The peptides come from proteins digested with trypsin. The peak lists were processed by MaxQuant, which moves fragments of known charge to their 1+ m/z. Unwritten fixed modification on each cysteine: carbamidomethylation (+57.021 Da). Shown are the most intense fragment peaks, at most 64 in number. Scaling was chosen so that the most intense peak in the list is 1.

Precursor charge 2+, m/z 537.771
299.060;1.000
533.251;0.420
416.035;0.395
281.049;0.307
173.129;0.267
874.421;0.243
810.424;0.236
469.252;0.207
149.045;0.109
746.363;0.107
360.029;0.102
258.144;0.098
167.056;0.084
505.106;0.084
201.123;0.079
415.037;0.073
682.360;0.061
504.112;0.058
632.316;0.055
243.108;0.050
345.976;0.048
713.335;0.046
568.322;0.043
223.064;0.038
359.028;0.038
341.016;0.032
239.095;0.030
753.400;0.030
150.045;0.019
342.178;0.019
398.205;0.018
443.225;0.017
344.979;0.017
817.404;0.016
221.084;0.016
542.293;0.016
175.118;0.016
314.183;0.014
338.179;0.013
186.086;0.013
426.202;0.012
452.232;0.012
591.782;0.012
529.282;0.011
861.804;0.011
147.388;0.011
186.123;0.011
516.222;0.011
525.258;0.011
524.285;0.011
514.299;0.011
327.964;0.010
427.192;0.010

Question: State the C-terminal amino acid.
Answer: The residue is arginine (R).

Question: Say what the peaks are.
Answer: 175.12 y1, 533.25 y4, 632.32 y5, 746.36 y6, 817.40 y7, 874.42 y8, 201.12 b2, 258.14 b3, 443.23 b5, 542.29 b6, 469.25 y4-CH4SO, 516.22 y4-NH3, 568.32 y5-CH4SO, 682.36 y6-CH4SO, 753.40 y7-CH4SO, 810.42 y8-CH4SO, 426.20 b5-NH3, 524.29 b6-H2O, 173.13 a2, 514.30 a6, 243.11 int GAN, 342.18 int GANV

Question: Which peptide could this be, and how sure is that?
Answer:
1. SLGANVPNM(ox)R, firm, 99%